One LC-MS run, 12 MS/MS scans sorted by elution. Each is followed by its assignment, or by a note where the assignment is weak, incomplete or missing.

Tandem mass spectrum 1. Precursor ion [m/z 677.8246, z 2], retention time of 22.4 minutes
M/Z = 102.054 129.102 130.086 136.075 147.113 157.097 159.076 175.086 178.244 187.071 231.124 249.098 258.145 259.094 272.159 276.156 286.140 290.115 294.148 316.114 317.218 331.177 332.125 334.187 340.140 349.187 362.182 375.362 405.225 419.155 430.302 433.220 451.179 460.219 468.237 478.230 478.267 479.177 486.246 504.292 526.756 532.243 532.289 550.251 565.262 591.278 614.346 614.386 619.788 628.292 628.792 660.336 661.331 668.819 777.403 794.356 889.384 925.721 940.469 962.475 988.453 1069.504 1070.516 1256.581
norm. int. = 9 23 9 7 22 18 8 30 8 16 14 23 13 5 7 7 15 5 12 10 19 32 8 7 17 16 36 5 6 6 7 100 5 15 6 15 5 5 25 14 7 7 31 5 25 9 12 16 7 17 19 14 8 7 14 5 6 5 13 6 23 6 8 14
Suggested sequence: VGEEYYKHW(+15.99)K
ID confidence: 75%
What each peak is: 331.177 = y2-H2O, 486.246 = y3, 129.102 = a2, 988.453 = b8-H2O, 147.113 = y1, 628.792 = y9 2+ M+1, 157.097 = b2, 628.292 = y9 2+, 349.187 = y2, 286.140 = b3, 777.403 = y5, 258.145 = a3, 940.469 = y6, 614.346 = y4, 316.114 = int GEE, 102.054 = imm E, 130.086 = y1-NH3, 1070.516 = y7 M+1, 668.819 = parent-H2O 2+, 136.075 = imm Y, 1069.504 = y7, 468.237 = y3-H2O, 479.177 = int GEEY

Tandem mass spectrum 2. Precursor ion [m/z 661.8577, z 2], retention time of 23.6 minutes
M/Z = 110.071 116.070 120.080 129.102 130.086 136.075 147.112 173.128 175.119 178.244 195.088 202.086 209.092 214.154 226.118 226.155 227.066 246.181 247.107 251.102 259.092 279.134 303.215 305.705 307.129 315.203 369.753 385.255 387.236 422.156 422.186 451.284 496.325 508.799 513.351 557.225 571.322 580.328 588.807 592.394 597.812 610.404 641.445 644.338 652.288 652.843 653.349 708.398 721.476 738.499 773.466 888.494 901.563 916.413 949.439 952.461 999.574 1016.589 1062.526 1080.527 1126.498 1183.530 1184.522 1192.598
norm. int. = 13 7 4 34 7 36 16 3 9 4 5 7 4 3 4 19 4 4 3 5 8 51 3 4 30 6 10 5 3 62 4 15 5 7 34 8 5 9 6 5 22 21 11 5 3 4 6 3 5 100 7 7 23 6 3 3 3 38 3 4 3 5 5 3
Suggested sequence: YE(+14.02)DYPKPLRK
ID confidence: 90%
Explained intensity: 71%
Residues whose order the peaks leave open: P7-L8
What each peak is: 738.499 = y6, 422.156 = b3, 279.134 = a2, 1016.589 = y8, 136.075 = imm Y, 129.102 = y1-H2O, 513.351 = y4, 307.129 = b2, 901.563 = y7, 226.155 = int PK, 147.112 = y1, 451.284 = y7 2+, 641.445 = y5, 369.753 = y6 2+, 580.328 = y9 2+, 259.092 = int E(+14.02)D, 508.799 = y8 2+, 130.086 = y1-NH3, 653.349 = parent-NH3 2+, 588.807 = b9 2+, 571.322 = y9-H2O 2+, 721.476 = y6-NH3, 496.325 = y4-NH3, 592.394 = int PKPLR, 303.215 = y2

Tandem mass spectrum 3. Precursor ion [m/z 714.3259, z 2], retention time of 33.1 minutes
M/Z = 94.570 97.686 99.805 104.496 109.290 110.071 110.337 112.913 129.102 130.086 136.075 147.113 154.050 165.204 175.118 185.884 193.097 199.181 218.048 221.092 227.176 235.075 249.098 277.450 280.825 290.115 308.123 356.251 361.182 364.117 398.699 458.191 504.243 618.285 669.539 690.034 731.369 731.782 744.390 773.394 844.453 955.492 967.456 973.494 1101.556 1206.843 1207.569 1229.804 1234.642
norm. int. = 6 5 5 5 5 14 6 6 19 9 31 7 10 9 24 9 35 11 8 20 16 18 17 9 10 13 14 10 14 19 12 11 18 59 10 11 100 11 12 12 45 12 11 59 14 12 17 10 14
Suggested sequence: GYSM(+15.99)EIINE(+14.02)GER
ID confidence: 85%
Explained intensity: 63%
Residues whose order the peaks leave open: G1-Y2, G10-E11
What each peak is: 731.369 = y6, 973.494 = y8, 618.285 = y5, 844.453 = y7, 193.097 = a2, 136.075 = imm Y, 175.118 = y1, 221.092 = b2, 364.117 = int SM(+15.99)E, 504.243 = y4, 235.075 = int SM(+15.99), 1207.569 = y10, 227.176 = int II, 361.182 = y3, 308.123 = b3, 290.115 = b3-H2O, 955.492 = y8-H2O, 199.181 = int II-CO

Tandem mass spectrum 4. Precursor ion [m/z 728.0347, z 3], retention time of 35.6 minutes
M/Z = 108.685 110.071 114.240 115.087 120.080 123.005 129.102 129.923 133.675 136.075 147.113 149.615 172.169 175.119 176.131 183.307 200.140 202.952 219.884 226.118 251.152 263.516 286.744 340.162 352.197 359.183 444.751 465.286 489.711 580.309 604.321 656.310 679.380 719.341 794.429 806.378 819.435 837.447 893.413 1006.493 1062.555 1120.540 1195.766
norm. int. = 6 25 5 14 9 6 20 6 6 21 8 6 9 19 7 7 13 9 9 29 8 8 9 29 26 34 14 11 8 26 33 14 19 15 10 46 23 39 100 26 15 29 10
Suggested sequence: ITHIDVGTPQNLSSDNLW(+15.99)R
ID confidence: 70%
What each peak is: 893.413 = y7, 806.378 = y6, 837.447 = b8, 359.183 = y2-H2O, 604.321 = y4, 340.162 = int PQN, 226.118 = int PQ, 1120.540 = y9, 1006.493 = y8, 352.197 = b3, 580.309 = b5, 110.071 = imm H, 819.435 = b8-H2O, 679.380 = b6, 175.119 = y1, 1062.555 = b10, 719.341 = y5, 465.286 = b4, 251.152 = int HI

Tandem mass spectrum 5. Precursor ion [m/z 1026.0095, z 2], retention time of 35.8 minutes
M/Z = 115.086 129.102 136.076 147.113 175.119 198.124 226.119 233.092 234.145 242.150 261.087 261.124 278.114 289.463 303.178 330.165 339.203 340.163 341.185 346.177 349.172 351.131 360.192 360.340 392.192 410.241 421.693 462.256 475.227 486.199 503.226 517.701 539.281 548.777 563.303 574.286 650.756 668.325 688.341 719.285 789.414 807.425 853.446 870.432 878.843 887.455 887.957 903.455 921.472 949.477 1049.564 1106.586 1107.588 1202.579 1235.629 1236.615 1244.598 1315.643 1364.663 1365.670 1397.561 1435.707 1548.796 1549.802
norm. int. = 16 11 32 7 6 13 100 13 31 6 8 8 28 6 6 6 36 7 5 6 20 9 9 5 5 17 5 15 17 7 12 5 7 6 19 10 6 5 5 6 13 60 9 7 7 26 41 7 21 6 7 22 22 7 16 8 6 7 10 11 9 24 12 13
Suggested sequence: not identified

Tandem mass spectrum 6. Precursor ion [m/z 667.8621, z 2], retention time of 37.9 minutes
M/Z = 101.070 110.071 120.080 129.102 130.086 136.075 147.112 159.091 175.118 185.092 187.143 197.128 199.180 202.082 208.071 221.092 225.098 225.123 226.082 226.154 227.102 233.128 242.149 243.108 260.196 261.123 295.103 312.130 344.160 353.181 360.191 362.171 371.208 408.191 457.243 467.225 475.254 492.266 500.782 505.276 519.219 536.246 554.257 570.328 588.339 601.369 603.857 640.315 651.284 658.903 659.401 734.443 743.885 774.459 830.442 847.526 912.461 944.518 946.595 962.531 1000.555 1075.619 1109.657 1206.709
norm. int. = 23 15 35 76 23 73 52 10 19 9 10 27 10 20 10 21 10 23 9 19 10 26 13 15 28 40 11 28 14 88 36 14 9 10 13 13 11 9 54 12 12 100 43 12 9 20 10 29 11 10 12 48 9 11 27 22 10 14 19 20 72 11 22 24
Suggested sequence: KGYGVPYFYLK
ID confidence: 75%
What each peak is: 129.102 = y1-H2O, 136.075 = imm Y, 147.112 = y1, 120.080 = imm F, 260.196 = y2, 830.442 = y6, 130.086 = y1-NH3, 505.276 = b5, 570.328 = y4, 912.461 = b8

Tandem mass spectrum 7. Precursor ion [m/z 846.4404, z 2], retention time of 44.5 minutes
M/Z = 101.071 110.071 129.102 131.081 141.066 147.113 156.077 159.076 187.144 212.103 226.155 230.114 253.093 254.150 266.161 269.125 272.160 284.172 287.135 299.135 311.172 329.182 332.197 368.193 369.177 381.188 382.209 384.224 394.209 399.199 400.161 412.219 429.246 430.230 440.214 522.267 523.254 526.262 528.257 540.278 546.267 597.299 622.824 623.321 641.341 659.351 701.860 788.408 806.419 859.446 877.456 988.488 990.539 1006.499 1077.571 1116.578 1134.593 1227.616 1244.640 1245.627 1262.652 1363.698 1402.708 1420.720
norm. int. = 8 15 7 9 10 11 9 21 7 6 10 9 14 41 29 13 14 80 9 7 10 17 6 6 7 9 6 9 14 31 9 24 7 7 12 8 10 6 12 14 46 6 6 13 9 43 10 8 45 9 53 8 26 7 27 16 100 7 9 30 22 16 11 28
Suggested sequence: GTLGTQGSLAFLFDHK
ID confidence: 99%
Explained intensity: 88%
Cleavage: one end was not made by the enzyme
Residues whose order the peaks leave open: G1-T2
What each peak is: 1134.593 = y10, 284.172 = y2, 877.456 = y7, 546.267 = y4, 806.419 = y6, 659.351 = y5, 254.150 = b3-H2O, 399.199 = y3, 1245.627 = y11-NH3, 266.161 = y2-H2O, 1420.720 = y13, 1077.571 = y9, 990.539 = y8, 412.219 = b5-H2O, 1262.652 = y11, 159.076 = b2, 329.182 = b4, 1116.578 = y10-H2O, 1363.698 = y12, 110.071 = imm H, 253.093 = int DH, 540.278 = b6-H2O, 272.160 = b3, 623.321 = y11-NH3 2+, 269.125 = int GTQ-H2O, 528.257 = y4-H2O, 1402.708 = y13-H2O, 147.113 = y1, 311.172 = b4-H2O, 523.254 = int FLFD, 141.066 = b2-H2O, 701.860 = y13-H2O 2+, 381.188 = y3-H2O, 400.161 = int FDH, 131.081 = a2, 287.135 = int GTQ, 1244.640 = y11-H2O, 230.114 = int TQ, 859.446 = y7-H2O, 641.341 = y5-H2O, 101.071 = imm Q, 788.408 = y6-H2O, 129.102 = y1-H2O, 430.230 = b5, 597.299 = b7-H2O, 622.824 = y11-H2O 2+, 332.197 = int LAF, 212.103 = int TQ-H2O

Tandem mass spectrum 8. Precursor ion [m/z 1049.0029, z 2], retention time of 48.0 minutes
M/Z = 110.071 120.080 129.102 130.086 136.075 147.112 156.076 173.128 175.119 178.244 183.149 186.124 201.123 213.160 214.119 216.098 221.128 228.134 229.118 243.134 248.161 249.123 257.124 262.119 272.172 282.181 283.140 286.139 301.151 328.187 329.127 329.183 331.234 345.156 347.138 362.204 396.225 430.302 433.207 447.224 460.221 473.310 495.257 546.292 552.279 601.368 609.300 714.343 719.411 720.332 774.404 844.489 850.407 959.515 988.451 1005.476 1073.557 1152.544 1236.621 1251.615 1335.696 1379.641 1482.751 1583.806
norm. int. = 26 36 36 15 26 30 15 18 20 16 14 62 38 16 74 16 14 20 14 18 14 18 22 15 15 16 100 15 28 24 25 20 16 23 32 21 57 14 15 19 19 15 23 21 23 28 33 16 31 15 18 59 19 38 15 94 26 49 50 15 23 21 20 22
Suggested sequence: MSQLLDSAVFPGNQGGPLEH
ID confidence: 90%
Explained intensity: 25%
Taxon: Prevotella intermedia
Cleavage: one end was not made by the enzyme
Residues whose order the peaks leave open: M1-Q3, L5-A8, P11-Q14, P17-E19
What each peak is: 1005.476 = y10, 1152.544 = y11, 120.080 = imm F, 609.300 = y6, 347.138 = b3, 110.071 = imm H, 329.127 = b3-H2O, 495.257 = y4, 552.279 = y5, 329.183 = int SQL, 460.221 = b4, 1251.615 = y12, 720.332 = y7-NH3, 156.076 = y1, 988.451 = y10-NH3

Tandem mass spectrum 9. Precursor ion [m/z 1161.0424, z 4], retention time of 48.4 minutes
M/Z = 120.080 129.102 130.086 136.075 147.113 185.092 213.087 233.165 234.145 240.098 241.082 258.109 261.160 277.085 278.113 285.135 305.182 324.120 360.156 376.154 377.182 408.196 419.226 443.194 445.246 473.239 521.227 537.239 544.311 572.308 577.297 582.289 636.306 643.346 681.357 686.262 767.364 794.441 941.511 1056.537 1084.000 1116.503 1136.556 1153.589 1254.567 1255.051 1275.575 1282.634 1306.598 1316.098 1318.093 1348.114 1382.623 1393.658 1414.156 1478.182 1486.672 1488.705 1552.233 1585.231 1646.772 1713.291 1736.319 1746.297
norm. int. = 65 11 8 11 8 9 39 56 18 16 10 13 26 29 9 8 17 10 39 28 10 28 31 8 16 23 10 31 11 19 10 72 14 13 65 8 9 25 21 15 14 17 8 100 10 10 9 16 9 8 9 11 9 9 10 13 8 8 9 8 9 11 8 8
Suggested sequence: FIM(+15.99)EVAW(+31.99)QAHFVTNMFIRPQSEEDFEQEPDFIVYNASK
ID confidence: 20%
Not ruled out: FIM(+15.99)EVAWQAHFVTNM(+31.99)FIRPQSEEDFEQEPDFIVYNASK [15%]
What each peak is (best match): 1153.589 = y10, 582.289 = y5, 120.080 = imm F, 681.357 = y6, 233.165 = a2, 213.087 = int PD, 360.156 = int PDF, 419.226 = y4, 537.239 = b4, 277.085 = int M(+15.99)E, 376.154 = int M(+15.99)EV, 408.196 = b3, 261.160 = b2, 794.441 = y7, 473.239 = b4-CH4SO, 941.511 = y8, 572.308 = b5-CH4SO, 234.145 = y2, 305.182 = y3, 1282.634 = y11, 240.098 = int EQ-H2O, 1056.537 = y9, 636.306 = b5, 1478.182 = b24 2+, 643.346 = b6-CH4SO, 258.109 = int EQ, 129.102 = y1-H2O, 136.075 = imm Y, 377.182 = int VYN, 577.297 = y10 2+, 278.113 = int YN, 1393.658 = y12-NH3, 185.092 = int PD-CO, 1136.556 = y10-NH3, 130.086 = y1-NH3, 285.135 = int HF, 147.113 = y1, 686.262 = int PQSEED

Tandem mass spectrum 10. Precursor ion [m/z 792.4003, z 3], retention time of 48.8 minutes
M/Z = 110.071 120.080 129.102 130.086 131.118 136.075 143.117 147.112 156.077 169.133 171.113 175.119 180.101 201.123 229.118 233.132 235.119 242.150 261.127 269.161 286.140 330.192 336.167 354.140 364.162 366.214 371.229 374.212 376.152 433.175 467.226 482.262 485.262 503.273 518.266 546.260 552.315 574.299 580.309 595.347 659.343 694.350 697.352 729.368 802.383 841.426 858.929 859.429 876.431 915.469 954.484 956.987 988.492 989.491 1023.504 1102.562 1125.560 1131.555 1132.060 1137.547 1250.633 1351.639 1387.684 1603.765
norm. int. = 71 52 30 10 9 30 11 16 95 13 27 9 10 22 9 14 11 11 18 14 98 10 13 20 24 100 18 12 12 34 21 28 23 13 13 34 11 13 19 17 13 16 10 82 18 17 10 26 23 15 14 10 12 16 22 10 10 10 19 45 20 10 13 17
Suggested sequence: IGDLM(+15.99)IITDHINFFPEHPLH
ID confidence: 99%
Explained intensity: 78%
Cleavage: one end was not made by the enzyme
Residues whose order the peaks leave open: L4-M5, T8-D9, P15-E16
What each peak is: 366.214 = y3, 286.140 = b3, 156.077 = y1, 729.368 = y6, 110.071 = imm H, 120.080 = imm F, 1137.547 = y9, 433.175 = int GDLM(+15.99), 546.260 = b5, 482.262 = b5-CH4SO, 171.113 = b2, 364.162 = int PEH, 485.262 = y4-H2O, 876.431 = y7, 201.123 = int DL-CO, 1023.504 = y8, 467.226 = int ITDH, 1250.633 = y10, 354.140 = int TDH, 1132.060 = y19 2+ M+1, 802.383 = y13 2+, 261.127 = int LM(+15.99), 1603.765 = y13, 595.347 = b6-CH4SO, 694.350 = y11 2+, 915.469 = y15 2+, 269.161 = y2, 233.132 = int LM(+15.99)-CO, 659.343 = b6, 503.273 = y4, 518.266 = a5, 1387.684 = y11, 574.299 = int PEHPL, 374.212 = int LM(+15.99)I, 376.152 = int DLM(+15.99), 143.117 = a2, 235.119 = int HP, 1125.560 = b10, 858.929 = y14 2+, 1131.555 = y19 2+, 697.352 = y17 3+, 229.118 = int DL

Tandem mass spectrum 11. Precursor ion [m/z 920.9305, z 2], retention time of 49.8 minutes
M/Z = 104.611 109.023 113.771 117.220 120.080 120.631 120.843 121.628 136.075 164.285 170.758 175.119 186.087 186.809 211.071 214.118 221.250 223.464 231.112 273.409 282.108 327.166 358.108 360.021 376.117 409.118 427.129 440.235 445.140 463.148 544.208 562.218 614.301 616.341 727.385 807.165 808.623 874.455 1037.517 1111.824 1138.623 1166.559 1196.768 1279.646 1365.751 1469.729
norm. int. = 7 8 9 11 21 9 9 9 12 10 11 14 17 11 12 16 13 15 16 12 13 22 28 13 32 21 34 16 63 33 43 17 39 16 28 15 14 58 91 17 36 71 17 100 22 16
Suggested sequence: (+42.01)-EGM(+15.99)SVLEYFISSHGAR
ID confidence: 85%
Explained intensity: 61%
Taxon: Prevotella intermedia
Residues whose order the peaks leave open: E1-M3, H13-A15
What each peak is: 1279.646 = y11, 1037.517 = y9, 1166.559 = y10, 445.140 = b4-H2O, 874.455 = y8, 544.208 = b5-H2O, 614.301 = y6, 463.148 = b4, 376.117 = b3, 358.108 = b3-H2O, 727.385 = y7, 120.080 = imm F, 562.218 = b5, 440.235 = y4, 175.119 = y1, 136.075 = imm Y, 211.071 = b2-H2O

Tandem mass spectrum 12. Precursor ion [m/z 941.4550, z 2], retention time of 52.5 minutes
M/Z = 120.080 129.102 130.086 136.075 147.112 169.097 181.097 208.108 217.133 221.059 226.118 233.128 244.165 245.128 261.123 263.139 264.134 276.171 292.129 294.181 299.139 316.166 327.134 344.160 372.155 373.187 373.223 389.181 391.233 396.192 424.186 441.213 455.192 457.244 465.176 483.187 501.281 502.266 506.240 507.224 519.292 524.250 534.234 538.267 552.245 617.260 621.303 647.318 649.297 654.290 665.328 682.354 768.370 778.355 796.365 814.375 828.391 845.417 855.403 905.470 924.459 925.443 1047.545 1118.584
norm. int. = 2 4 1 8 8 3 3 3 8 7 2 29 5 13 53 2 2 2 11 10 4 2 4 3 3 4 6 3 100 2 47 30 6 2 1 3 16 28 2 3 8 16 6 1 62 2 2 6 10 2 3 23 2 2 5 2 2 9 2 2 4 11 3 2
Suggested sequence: GM(+31.99)LDPAFAAAAFNLTDPK
ID confidence: 40%
What each peak is: 147.112 = y1, 221.059 = b2, 244.165 = y2, 129.102 = y1-H2O, 1047.545 = y10, 1118.584 = y11, 120.080 = imm F, 617.260 = b6, 905.470 = y8, 130.086 = y1-NH3

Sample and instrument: This sample is of Prevotella intermedia ATCC 25611 = DSM 20706 origin. Experimental condition: strain: ATCC 25611; medium: brain-heart infusion and tryptic soy broth with hemin, vitamin K and cysteine; time: 24 h growth. Proteins were cut into peptides with trypsin. Mass spectrometer used: Orbitrap Fusion Lumos.